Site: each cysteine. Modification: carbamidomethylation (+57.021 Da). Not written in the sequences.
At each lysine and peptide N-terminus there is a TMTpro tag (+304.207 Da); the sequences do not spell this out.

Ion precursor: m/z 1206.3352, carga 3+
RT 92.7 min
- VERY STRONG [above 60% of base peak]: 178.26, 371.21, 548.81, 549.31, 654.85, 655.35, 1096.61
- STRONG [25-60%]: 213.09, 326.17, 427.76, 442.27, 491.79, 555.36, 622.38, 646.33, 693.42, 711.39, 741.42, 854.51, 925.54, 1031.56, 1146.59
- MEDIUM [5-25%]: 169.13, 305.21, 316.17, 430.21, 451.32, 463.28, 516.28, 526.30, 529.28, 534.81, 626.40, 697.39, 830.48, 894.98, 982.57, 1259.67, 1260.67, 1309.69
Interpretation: HIADLAGNPDLVLPVPAFNVIN(+0.98)GGSHAGNK (almost certain)
Modified residues: deamidation on N22 | Molecular formula: C150[13C]14H260N40[15N]4O47 | Calculated mass: 3615.9659 Da | Share of listed intensity explained: 89% | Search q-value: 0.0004 | From protein: Beta-enolase (Eno3, P21550) | Residues: 133-162
Marked peaks:
| m/z | ion |
|---|---|
| 213.09 | int PD |
| 305.21 | whole tag |
| 316.17 | int PAF |
| 326.17 | int PDL |
| 371.21 | b4(2+) |
| 427.76 | b5(2+) |
| 430.21 | int PAFN |
| 442.27 | b1 |
| 451.32 | y1 |
| 463.28 | b6(2+) |
| 491.79 | b7(2+) |
| 516.28 | y8(2+) |
| 529.28 | int PAFNV |
| 548.81 | b8(2+) |
| 549.31 | b8(2+) M+1 |
| 555.36 | b2 |
| 622.38 | y3 |
| 626.40 | b3 |
| 646.33 | b10-NH3(2+) |
| 654.85 | b10(2+) |
| 655.35 | b10(2+) M+1 |
| 693.42 | y4 |
| 711.39 | b11(2+) |
| 741.42 | b4 |
| 830.48 | y5 |
| 854.51 | b5 |
| 925.54 | b6 |
| 982.57 | b7 |
| 1031.56 | y8 |
| 1096.61 | b8 |
| 1146.59 | y9 |
| 1259.67 | y10 |
| 1260.67 | y10 M+1 |
| 1309.69 | y23-NH3(2+) |

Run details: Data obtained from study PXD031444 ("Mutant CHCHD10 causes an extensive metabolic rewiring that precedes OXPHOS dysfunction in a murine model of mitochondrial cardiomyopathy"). The origin of the sample is Mus musculus. Sample conditions: material: heart. Proteins were cut into peptides with trypsin. The spectra come from Orbitrap Fusion Lumos, and fragmentation was by HCD.